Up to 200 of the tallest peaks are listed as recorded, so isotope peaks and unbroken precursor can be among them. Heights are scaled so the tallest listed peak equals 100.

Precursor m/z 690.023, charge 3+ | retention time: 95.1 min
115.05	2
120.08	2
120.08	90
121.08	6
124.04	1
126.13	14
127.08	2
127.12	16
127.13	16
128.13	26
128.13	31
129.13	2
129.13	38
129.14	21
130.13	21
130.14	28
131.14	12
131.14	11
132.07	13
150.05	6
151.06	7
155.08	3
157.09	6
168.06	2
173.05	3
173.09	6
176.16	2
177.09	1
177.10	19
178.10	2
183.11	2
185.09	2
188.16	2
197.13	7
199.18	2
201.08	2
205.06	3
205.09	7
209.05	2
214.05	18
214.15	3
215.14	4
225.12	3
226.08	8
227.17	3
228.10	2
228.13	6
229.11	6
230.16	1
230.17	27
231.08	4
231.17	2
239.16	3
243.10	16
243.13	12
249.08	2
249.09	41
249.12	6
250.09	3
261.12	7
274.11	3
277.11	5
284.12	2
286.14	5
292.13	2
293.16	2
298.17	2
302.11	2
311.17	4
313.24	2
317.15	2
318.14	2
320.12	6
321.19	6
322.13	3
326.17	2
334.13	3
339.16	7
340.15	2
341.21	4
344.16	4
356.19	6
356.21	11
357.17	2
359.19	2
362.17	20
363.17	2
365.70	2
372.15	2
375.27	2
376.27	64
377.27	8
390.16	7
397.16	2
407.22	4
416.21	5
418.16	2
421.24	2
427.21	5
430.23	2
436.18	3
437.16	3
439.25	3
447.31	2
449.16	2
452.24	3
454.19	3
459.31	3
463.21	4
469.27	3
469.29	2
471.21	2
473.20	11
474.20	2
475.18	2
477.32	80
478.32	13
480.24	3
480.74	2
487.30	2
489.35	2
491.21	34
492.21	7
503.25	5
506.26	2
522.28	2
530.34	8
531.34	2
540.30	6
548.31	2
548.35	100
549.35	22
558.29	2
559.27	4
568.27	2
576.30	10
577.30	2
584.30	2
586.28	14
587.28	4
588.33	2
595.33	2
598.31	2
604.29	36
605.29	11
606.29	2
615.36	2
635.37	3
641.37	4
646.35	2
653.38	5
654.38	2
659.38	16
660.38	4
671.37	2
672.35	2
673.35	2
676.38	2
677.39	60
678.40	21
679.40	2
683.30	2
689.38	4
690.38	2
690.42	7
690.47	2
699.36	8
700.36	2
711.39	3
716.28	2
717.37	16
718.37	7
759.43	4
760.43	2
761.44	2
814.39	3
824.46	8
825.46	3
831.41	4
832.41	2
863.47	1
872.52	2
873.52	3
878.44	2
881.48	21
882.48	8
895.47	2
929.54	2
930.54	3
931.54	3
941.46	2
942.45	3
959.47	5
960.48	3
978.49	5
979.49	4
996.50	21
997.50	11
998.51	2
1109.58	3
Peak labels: Imm-F = 120.08, Imm-F M+1 = 121.08, reporter ion = 126.13, reporter ion = 127.12, reporter ion = 127.13, reporter ion = 128.13, reporter ion = 128.13, reporter ion = 129.13, reporter ion = 129.13, reporter ion = 129.14, reporter ion = 130.13, reporter ion = 130.14, reporter ion = 131.14, reporter ion = 131.14, int AT-H2O = 155.08, int DG = 173.05, int AT = 173.09, int GF-CO = 177.10, int GF-CO M+1 = 178.10, b2-CH4SO = 185.09, int LL-CO = 199.18, int EA = 201.08, int GF = 205.09, int LE-CO = 215.14, int LE-H2O = 225.12, int LL = 227.17, int LN = 228.13, int LD = 229.11, y2-H2O²⁺ = 230.16, whole tag = 230.17, b2-H2O = 231.08, whole tag M+1 = 231.17, y2²⁺ = 239.16, int NQ = 243.10, int LE = 243.13, b2 = 249.09, int FE-CO = 249.12, b2 M+1 = 250.09, int M[+15.9949]L = 261.12, int FE = 277.11, int LDG = 286.14, b3-CH4SO = 298.17, int DGF = 320.12, int GFE = 334.13, int LLN = 341.21, b3-H2O = 344.16, int LNQ = 356.19, int LEL = 356.21, int QLD = 357.17, b3 = 362.17, b3 M+1 = 363.17, int M[+15.9949]LE-H2O = 372.15, y1 = 376.27, y1 M+1 = 377.27, int M[+15.9949]LE = 390.16, b4-CH4SO = 427.21, int DGFE = 449.16, y2-H2O = 459.31, a4 = 463.21, int LLNQ = 469.27, int LELL = 469.29, int NQLD = 471.21, b4-H2O = 473.20, b4-H2O M+1 = 474.20, y2 = 477.32, y2 M+1 = 478.32, b4 = 491.21, b4 M+1 = 492.21, int M[+15.9949]LEL = 503.25, y3-H2O = 530.34, y3-H2O M+1 = 531.34, b5-CH4SO = 540.30, y3 = 548.35, y3 M+1 = 549.35, a5 = 576.30, a5 M+1 = 577.30, b5-H2O = 586.28, b5-H2O M+1 = 587.28, b5 = 604.29, b5 M+1 = 605.29, b5 M+2 = 606.29, b6-CH4SO = 653.38, b6-CH4SO M+1 = 654.38, y4-H2O = 659.38, y4-H2O M+1 = 660.38, y4 = 677.39, y4 M+1 = 678.40, y4 M+2 = 679.40, a6 = 689.38, a6 M+1 = 690.38, b6-H2O = 699.36, b6-H2O M+1 = 700.36, b6 = 717.37, b6 M+1 = 718.37, b7-NH3 = 814.39, y5 = 824.46, y5 M+1 = 825.46, b7 = 831.41, b7 M+1 = 832.41, y6-H2O = 863.47, y6 = 881.48, y6 M+1 = 882.48, b8-CH4SO = 895.47, b8-H2O = 941.46, b8-NH3 = 942.45, b8 = 959.47, b8 M+1 = 960.48, y7-H2O = 978.49, y7-H2O M+1 = 979.49, y7 = 996.50, y7 M+1 = 997.50, y7 M+2 = 998.51, y8 = 1109.58
Call: TM[+15.9949]LELLNQLDGFEATK[+229.1629]
Assignment confidence: firm
Other candidates: none
Modifications: oxidation on M2 and a TMT 6/10/11-plex tag on K16
Chemical formula: C88[13C]4H151N20[15N]O30S
Calculated monoisotopic mass: 2067.0761 Da
Share of listed intensity explained: 84%
Bond coverage: 14 of 15
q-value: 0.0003

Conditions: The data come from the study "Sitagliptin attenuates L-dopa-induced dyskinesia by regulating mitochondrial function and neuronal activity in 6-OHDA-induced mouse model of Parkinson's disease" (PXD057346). Sample: Mus musculus. The sample: run type: fraction series; material: striatum; mixed conditions: vehicle + L-dopa and sitagliptin + L-dopa; fraction: fraction 01. Proteolysis was carried out with trypsin. Spectra were acquired by HCD fragmentation; the instrument was Orbitrap Exploris 240.